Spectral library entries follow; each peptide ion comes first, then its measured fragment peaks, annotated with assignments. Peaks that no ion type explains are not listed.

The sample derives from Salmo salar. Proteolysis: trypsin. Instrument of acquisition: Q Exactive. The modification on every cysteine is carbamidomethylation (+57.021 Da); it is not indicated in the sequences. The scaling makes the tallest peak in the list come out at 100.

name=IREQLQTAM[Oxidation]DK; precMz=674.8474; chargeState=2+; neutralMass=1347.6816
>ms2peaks
253.167 : 9% (b2-17),
262.140 : 38% (y2),
345.176 : 18% (y3-64),
416.216 : 6% (y4-64),
461.762 : 5% (b8-18^2),
527.294 : 20% (b4),
640.380 : 16% (b5),
642.850 : 92% (precursor-64^2),
643.351 : 100% (precursor-64^2 iso1),
665.849 : 8% (precursor-18^2),
768.436 : 23% (b6),
852.453 : 5% (b7-17),
869.482 : 8% (b7),
912.524 : 26% (a8),
940.529 : 29% (b8),
1023.562 : 5% (b9-64)
//
Match probability: 0.99

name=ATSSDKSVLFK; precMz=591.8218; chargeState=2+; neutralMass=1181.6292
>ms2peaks
173.092 : 63% (b2),
294.181 : 100% (y2),
407.265 : 59% (y3),
462.262 : 23% (y8^2),
505.780 : 64% (y9^2),
556.301 : 64% (y10^2),
721.460 : 48% (y6),
758.366 : 43% (b8-18),
836.480 : 37% (y7),
889.463 : 20% (b9),
923.512 : 60% (y8),
1010.554 : 89% (y9)
//
Match probability: 0.99

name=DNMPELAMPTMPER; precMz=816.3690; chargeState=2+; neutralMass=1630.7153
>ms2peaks
175.119 : 18% (y1),
199.108 : 15% (int PT),
227.102 : 35% (int PE),
230.077 : 62% (b2),
340.186 : 26% (int PEL),
361.114 : 6% (b3),
384.188 : 10% (y3-17),
401.214 : 20% (y3),
411.222 : 11% (int PELA),
542.263 : 7% (int PELAM),
730.355 : 100% (y6),
861.393 : 41% (y7),
932.433 : 54% (y8),
1045.515 : 26% (y9),
1174.558 : 12% (y10),
1271.612 : 58% (y11)
//
Match probability: 0.99